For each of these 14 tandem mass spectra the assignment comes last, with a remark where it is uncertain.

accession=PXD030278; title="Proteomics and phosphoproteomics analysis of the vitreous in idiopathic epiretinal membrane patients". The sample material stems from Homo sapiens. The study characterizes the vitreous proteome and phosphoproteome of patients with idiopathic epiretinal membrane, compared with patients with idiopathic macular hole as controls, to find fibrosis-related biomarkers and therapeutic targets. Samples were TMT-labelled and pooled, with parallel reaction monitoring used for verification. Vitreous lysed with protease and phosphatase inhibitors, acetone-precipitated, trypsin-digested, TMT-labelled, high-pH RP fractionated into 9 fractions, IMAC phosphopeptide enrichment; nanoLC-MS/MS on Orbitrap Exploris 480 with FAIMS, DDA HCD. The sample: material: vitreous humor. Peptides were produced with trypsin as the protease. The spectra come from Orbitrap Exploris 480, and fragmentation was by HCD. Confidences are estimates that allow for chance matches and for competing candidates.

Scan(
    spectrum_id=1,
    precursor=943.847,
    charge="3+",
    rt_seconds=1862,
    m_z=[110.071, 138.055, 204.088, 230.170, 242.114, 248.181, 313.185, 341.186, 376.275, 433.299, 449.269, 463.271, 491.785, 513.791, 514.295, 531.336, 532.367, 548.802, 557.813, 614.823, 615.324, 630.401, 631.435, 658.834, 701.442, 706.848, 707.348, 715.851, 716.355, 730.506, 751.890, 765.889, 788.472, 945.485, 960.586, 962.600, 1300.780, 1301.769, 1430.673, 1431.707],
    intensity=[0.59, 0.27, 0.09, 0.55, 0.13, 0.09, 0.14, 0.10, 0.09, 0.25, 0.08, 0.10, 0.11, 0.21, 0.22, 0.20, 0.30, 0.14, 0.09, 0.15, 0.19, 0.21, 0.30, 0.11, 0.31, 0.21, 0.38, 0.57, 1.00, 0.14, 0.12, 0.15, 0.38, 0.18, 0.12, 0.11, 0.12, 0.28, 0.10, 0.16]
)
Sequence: no confident match
Precursor neutral mass: 2828.519 Da

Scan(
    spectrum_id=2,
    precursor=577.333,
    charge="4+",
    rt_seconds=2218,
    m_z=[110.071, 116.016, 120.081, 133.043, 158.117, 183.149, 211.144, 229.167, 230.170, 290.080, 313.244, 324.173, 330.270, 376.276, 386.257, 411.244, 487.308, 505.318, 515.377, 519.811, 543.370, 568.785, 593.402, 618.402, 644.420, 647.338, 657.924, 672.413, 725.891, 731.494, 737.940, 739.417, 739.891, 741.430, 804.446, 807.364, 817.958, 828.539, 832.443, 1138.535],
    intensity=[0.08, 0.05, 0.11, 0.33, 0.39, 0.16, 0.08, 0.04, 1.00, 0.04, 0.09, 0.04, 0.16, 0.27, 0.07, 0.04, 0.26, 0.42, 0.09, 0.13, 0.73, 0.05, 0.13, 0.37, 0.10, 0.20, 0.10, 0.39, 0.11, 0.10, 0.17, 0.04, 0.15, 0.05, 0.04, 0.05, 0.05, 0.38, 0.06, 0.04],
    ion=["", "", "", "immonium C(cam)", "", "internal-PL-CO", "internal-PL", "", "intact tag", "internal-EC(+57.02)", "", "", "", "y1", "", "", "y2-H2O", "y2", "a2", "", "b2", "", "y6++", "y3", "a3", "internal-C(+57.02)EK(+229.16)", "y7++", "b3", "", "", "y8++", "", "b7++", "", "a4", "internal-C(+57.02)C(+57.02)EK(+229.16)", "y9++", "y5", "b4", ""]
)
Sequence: (+229.16)-LK(+72.02)EC(+57.02)C(+57.02)EK(+229.16)PLLEK(+229.16) [favoured, 75%]; or another sequence or form [outside chance, 25%]
Precursor neutral mass: 2305.303 Da

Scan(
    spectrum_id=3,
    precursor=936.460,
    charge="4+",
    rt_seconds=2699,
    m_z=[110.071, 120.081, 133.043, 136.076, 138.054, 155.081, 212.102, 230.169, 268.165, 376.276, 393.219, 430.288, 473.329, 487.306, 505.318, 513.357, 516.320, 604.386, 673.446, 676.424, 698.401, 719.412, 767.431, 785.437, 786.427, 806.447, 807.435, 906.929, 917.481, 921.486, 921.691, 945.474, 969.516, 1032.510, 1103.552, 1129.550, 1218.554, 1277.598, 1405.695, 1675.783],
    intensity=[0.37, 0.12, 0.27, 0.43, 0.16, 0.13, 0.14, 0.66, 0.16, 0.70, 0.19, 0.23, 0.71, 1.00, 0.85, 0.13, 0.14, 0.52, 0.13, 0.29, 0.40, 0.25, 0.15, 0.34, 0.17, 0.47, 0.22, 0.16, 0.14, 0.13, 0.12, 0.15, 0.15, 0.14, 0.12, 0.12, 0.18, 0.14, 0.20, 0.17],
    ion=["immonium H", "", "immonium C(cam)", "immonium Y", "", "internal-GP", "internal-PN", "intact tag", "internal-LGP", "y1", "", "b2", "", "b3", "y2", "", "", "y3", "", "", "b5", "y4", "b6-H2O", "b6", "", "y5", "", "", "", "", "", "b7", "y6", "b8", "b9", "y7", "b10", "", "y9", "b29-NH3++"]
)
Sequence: (+229.16)-SLGPNSC(+57.02)SAN(+0.98)GPGLYLIHGPN(+0.98)LYC(+57.02)YSDVEK(+229.16) [favoured, 65%]; or (+229.16)-SLGPNSC(+57.02)SAN(+0.98)GPGLYLIHGPNLYC(+57.02)YSDVEK(+229.16) selected as M+1 [outside chance, 15%]; or another sequence or form [outside chance, 20%]
The 1 Da shift has two readings: isotope or deamidation.
Precursor neutral mass: 3741.811 Da

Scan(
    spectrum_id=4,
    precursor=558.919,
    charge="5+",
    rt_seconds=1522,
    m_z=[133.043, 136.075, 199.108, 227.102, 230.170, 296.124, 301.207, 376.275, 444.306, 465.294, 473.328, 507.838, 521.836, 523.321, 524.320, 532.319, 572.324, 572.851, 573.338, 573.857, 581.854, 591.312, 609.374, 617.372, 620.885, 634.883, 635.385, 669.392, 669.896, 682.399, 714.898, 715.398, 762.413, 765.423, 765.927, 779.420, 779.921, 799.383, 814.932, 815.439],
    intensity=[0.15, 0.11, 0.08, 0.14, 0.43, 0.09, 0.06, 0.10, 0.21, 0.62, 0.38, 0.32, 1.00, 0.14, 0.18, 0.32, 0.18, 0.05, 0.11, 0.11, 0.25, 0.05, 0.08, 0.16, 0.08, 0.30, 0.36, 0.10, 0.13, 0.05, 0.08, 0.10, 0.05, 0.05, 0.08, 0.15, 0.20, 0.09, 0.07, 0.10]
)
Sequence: unidentified
Precursor neutral mass: 2789.559 Da

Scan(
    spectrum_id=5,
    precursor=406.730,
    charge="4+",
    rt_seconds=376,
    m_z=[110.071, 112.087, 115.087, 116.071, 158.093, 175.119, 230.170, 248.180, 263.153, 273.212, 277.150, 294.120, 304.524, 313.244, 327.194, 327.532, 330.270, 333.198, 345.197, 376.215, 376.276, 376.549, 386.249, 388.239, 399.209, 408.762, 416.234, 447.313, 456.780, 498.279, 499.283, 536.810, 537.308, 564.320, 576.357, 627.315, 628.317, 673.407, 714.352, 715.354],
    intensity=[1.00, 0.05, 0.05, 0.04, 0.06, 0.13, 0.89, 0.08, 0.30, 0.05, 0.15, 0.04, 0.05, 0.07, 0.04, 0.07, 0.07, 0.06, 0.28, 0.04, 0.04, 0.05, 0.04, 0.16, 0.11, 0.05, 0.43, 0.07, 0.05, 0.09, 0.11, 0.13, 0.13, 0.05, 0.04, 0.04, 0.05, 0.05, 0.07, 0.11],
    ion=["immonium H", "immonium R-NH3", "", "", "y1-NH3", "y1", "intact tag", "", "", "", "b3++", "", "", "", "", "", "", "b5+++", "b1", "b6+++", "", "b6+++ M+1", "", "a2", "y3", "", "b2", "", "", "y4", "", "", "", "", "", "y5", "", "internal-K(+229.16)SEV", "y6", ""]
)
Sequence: (+229.16)-DAHK(+229.16)SEVAH(+15.99)R [favoured, 75%]; or another sequence or form [outside chance, 25%]
Precursor neutral mass: 1622.891 Da

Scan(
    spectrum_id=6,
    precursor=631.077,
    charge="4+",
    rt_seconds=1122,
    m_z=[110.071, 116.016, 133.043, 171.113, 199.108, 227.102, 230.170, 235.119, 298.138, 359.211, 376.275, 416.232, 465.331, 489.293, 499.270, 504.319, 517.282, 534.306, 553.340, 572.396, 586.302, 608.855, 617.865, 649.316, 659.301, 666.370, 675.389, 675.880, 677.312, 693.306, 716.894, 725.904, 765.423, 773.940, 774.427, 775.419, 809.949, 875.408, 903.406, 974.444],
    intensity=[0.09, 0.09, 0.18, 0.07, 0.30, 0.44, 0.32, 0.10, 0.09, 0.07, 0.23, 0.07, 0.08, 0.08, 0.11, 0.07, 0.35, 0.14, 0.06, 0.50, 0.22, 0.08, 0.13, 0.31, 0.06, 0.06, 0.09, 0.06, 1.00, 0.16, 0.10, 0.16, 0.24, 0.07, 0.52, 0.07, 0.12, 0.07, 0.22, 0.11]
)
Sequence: not identified
Precursor neutral mass: 2520.279 Da

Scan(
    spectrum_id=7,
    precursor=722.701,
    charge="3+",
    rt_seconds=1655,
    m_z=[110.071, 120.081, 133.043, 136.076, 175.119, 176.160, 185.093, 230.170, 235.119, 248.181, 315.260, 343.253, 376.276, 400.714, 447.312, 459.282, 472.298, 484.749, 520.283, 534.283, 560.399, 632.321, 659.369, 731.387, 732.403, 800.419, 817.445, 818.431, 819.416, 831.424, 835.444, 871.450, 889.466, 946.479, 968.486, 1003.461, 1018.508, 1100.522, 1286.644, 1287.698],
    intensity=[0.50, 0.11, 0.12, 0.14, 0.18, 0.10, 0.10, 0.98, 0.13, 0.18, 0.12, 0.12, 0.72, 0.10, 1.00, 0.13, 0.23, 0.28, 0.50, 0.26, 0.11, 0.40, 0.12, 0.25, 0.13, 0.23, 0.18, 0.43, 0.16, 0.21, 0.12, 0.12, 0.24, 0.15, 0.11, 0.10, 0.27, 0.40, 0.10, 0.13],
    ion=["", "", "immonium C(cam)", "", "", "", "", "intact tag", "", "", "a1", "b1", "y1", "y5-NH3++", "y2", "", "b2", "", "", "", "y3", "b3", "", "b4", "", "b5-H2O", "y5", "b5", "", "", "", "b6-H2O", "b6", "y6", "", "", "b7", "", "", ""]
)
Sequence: (+229.16)-IEC(+57.02)VSAETTED(-18.01)C(+57.02)IAK(+229.16) [uncertain, 50%]; or (+229.16)-IEC(+57.02)VSAETTE(-18.01)DC(+57.02)IAK(+229.16) [outside chance, 20%]; or (+229.16)-IEC(+57.02)VSAET(-18.01)TEDC(+57.02)IAK(+229.16) [outside chance, 10%]; or (+229.16)-IEC(+57.02)VSAETT(-18.01)EDC(+57.02)IAK(+229.16) [outside chance, 10%]
The fragments leave the site open.
Species: Homo sapiens
Precursor neutral mass: 2165.081 Da

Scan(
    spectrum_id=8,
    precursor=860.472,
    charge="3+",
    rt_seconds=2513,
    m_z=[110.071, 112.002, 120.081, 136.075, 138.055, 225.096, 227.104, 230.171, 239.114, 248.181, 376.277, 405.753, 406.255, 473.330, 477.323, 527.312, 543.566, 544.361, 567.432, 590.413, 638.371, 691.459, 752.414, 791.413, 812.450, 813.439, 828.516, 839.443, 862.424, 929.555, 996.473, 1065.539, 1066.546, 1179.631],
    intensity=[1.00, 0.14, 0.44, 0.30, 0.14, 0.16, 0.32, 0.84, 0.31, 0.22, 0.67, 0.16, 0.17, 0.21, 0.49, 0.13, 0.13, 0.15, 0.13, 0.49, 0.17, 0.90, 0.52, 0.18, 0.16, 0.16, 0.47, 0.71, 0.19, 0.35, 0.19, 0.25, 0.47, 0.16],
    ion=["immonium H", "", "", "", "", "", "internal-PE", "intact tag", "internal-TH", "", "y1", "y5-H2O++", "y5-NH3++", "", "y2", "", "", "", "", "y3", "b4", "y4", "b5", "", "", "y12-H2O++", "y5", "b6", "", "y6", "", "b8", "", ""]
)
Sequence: (+229.16)-DIPT(-18.01)NSPELEETLTHTITK(+229.16) [uncertain, 45%]; or (+229.16)-D(-18.01)IPTNSPELEETLTHTITK(+229.16) [outside chance, 35%]; or (+229.16)-DIPTNS(-18.01)PELEETLTHTITK(+229.16) [outside chance, 5%]; or another sequence or form [outside chance, 15%]
The fragments leave the site open.
Species: Homo sapiens
Precursor neutral mass: 2578.394 Da

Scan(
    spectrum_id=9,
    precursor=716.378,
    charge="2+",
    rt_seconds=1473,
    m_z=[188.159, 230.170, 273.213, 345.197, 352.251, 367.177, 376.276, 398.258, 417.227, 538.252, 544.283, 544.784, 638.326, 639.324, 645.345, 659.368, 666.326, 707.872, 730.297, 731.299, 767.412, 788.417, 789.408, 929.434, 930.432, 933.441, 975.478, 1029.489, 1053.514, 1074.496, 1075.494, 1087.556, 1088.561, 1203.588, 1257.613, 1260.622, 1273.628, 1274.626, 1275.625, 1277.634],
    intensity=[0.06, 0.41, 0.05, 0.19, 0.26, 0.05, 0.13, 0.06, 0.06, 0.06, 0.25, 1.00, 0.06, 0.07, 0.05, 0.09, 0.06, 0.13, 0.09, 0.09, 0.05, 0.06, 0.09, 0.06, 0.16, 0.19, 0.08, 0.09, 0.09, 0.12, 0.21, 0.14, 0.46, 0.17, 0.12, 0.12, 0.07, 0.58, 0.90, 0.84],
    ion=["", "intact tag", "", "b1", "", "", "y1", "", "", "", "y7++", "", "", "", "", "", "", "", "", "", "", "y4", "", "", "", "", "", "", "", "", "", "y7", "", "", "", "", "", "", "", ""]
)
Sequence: (+229.16)-DLGEENFK(+229.16) + a sodium ion in place of a proton (+21.982 Da) (site open) [outside chance, 30%]; or another sequence or form [favoured, 70%]
Precursor neutral mass: 1430.741 Da

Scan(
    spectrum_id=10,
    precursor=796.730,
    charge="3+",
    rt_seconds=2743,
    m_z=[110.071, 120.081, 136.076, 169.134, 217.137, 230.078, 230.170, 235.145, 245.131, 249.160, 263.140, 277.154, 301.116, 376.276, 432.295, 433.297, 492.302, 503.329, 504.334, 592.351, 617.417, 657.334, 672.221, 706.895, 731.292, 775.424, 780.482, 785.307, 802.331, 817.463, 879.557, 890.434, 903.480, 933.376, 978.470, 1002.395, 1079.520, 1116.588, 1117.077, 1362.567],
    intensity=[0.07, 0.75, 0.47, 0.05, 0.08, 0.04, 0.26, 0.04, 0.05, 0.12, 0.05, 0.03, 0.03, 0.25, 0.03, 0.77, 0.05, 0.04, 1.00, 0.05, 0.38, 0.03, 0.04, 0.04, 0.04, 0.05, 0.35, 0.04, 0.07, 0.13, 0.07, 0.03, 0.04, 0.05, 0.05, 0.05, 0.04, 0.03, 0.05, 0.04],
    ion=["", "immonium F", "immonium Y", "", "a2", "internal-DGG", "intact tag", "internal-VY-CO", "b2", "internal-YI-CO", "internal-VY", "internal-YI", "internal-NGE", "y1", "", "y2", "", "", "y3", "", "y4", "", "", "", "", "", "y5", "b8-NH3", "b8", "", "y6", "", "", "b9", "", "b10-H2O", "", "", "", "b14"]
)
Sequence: IMNGEADAMSLDGGFVYIAGK(+229.16) [secure, 99%]
Modifications: a TMT 6/10/11-plex tag on K21
Molecular formula: C102[13C]4H167N24[15N]O33S2
Calculated mass: 2387.1704 Da
Backbone bonds with an ion: 10 of 20
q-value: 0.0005
Species: Homo sapiens
Precursor neutral mass: 2387.168 Da

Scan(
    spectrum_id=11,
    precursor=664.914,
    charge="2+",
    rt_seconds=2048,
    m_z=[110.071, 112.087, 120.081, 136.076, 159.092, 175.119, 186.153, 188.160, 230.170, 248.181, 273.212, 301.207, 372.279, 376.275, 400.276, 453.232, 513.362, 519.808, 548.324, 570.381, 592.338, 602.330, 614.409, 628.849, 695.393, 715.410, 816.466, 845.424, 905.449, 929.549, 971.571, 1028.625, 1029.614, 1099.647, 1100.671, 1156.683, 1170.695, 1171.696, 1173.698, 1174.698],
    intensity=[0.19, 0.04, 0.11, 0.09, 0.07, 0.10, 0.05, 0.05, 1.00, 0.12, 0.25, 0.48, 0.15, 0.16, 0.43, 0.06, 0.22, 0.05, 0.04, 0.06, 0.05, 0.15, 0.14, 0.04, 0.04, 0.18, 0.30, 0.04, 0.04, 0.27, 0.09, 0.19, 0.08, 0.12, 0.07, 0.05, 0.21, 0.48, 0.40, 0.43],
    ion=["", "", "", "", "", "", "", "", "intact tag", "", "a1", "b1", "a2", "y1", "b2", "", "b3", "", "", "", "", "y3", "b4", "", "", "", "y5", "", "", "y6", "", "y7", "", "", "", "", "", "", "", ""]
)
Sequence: (+229.16)-AVLTIDE(-18.01)K(+229.16) [uncertain, 45%]; or (+229.16)-AVLTID(-18.01)EK(+229.16) [uncertain, 45%]
The fragments leave the site open.
Precursor neutral mass: 1327.813 Da

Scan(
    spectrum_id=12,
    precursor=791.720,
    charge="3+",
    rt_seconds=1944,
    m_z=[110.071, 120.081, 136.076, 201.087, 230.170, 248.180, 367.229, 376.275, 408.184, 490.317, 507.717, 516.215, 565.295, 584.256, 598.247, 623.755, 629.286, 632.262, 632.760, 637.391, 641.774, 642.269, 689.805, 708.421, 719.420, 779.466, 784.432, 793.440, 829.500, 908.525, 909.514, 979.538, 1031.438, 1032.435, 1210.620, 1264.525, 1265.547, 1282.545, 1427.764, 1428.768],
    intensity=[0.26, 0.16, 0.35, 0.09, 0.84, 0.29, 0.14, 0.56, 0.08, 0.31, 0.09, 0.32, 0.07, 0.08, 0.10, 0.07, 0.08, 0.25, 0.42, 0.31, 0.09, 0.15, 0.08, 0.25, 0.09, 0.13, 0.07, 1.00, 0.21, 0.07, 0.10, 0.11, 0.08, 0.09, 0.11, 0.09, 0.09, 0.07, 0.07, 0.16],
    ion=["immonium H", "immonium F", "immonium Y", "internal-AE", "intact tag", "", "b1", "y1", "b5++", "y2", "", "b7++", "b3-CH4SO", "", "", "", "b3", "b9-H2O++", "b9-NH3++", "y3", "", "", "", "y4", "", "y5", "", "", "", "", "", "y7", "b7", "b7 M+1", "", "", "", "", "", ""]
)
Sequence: (+229.16)-HM(+15.99)N(+0.98)ADTDYSIAEAAFNK(+229.16) [secure, 98%]
Modifications: a TMT 6/10/11-plex tag on the N-terminus, oxidation on M2, deamidation on N3 and a TMT 6/10/11-plex tag on K17
Molecular formula: C97[13C]8H159N23[15N]2O35S
Calculated mass: 2372.1360 Da
Backbone bonds with an ion: 10 of 16
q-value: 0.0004
Species: Escherichia coli
Precursor neutral mass: 2372.138 Da

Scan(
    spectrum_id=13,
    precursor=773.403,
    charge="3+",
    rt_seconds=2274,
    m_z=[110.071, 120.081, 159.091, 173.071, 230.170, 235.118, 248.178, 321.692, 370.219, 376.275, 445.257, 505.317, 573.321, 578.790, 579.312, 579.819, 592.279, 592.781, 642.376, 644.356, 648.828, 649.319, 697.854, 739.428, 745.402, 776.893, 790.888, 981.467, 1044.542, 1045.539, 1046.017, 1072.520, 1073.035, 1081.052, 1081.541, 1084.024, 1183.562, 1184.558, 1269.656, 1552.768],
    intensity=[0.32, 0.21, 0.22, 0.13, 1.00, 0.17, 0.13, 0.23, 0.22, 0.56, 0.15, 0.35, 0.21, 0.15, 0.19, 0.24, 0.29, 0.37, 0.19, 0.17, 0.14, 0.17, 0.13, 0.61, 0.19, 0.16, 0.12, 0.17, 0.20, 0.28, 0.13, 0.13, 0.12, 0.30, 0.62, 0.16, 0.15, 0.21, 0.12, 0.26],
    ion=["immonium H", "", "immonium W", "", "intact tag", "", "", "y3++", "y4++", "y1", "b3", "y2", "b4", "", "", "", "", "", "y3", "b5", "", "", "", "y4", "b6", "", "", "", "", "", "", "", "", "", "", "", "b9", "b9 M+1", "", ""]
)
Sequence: (+229.16)-SGAQATWTELPWPHEK(+229.16) plus a sodium ion in place of a proton (+21.982 Da), site not determined [probable, 90%]
Species: Homo sapiens
Precursor neutral mass: 2317.187 Da

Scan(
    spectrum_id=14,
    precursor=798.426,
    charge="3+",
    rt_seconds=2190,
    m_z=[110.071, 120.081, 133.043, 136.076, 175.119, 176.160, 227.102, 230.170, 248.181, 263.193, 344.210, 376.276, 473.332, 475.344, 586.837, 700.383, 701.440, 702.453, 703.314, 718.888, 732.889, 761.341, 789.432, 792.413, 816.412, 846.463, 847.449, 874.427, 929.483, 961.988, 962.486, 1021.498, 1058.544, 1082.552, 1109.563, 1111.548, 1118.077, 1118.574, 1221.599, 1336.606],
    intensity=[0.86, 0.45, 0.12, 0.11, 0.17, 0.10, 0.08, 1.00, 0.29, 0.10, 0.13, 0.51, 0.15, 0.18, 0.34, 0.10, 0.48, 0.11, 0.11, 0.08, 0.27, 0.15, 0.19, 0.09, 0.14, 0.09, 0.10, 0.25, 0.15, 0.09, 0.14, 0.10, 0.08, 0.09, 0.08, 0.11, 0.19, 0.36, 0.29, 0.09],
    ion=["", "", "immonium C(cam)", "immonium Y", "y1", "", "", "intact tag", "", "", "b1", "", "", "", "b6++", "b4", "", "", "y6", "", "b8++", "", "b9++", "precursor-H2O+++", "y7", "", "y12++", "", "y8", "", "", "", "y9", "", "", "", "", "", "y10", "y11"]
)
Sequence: (+229.16)-NLNEK(+229.16)DYELLC(+57.02)LDGT(-18.01)R [uncertain, 45%]; or (+229.16)-NLNEK(+229.16)DYELLC(+57.02)LD(-18.01)GTR [uncertain, 40%]; or another sequence or form [outside chance, 15%]
The fragments leave the site open.
Species: Homo sapiens
Precursor neutral mass: 2392.256 Da